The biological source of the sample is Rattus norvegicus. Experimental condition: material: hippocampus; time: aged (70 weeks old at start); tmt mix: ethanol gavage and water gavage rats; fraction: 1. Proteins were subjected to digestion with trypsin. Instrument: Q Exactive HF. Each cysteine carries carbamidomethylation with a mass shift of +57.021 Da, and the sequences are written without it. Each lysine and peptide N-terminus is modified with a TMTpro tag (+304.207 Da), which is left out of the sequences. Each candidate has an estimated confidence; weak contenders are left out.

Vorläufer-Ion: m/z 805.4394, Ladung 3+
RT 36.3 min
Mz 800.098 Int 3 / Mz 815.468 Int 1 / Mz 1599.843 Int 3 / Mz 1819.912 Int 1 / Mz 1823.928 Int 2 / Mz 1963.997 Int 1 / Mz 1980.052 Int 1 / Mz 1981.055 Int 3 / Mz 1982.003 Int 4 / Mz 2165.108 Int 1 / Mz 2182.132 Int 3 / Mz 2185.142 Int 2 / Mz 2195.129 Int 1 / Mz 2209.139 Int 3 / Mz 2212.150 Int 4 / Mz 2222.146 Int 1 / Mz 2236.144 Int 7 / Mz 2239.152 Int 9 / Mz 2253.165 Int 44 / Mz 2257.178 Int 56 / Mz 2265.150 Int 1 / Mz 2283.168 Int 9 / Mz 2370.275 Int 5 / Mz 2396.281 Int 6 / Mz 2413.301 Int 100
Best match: unknown